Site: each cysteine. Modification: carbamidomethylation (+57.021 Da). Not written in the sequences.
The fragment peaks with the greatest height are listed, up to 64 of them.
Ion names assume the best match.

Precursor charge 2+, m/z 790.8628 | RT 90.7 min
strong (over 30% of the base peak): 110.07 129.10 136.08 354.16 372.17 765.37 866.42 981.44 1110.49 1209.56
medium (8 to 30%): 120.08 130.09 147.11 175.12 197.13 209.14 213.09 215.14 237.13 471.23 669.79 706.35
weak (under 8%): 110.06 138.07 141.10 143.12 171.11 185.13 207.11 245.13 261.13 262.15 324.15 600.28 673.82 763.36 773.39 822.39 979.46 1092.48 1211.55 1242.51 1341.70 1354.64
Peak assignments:
175.12  y1 +R
262.15  y2 +S
765.37  y6
866.42  y7 +T
981.44  y8 +D
1110.49  y9 +E
1209.56  y10 +V
673.82  y11 2+ +H
372.17  b3 +SFH
471.23  b4 +V
600.28  b5 +E
245.13  y2-NH3
1092.48  y9-H2O
354.16  b3-H2O
207.11  a2
197.13  internal PV
209.14  internal HV-CO
237.13  internal HV
110.07  imm(H)
120.08  imm(F)
Assignment: SFHVEDTPVCFSR
Est. probability: 99%
Calculated monoisotopic mass: 1579.7089 Da; Mass error: +1.3 ppm; Bonds covered: 8 of 12; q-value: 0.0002; Source protein: Adenomatous polyposis coli protein (Apc, Q61315); Location: 2010-2022; Species: Mus musculus

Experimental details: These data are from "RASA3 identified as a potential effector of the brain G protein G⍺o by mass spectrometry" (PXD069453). The sample analysed here came from Mus musculus. Recorded for this sample: material: whole brain lysate immunoprecipitate; treatment: anti-Gαo IP, GDP; dose: 100 µM nucleotide; extract: gel plug in-gel tryptic digest. Protease used: trypsin. The data come from Q Exactive Plus.